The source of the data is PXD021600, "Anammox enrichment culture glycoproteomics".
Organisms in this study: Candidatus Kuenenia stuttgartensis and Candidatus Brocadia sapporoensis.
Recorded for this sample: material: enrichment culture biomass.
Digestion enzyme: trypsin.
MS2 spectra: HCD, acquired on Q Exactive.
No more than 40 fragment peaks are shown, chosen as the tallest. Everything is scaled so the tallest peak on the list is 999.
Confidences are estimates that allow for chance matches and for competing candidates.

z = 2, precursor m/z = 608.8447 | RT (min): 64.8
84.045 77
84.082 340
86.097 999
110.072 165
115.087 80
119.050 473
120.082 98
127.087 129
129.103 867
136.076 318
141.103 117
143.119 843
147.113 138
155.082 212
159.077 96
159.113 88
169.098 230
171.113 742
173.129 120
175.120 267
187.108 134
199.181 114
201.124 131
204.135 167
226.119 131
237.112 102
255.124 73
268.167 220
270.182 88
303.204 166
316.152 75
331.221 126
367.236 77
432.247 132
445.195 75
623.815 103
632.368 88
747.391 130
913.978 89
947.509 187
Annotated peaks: 84.045: immonium E-H2O, 84.082: immonium K-NH3, 86.097: immonium L/I, 129.103: y1-H2O, 143.119: a2, 147.113: y1, 171.113: b2, 173.129: internal SL-CO, 187.108: y2-NH3, 201.124: internal SL, 204.135: y2, 270.182: b3, 303.204: y3, 316.152: internal SLD, 432.247: y4, 445.195: internal DSIE, 632.368: y6, 747.391: y7, 947.509: y9
Suggested sequence: AVVSLDSIEVGK
Probability correct: 99%
Alternative assignments: -
Formula: C53H93N13O19
Calculated monoisotopic mass: 1215.6711 Da
Share of listed intensity explained: 62%
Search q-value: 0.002
Measured neutral mass: 1215.675 Da
Residues the ladder does not order: A1-V2, S4-L5, S7-I8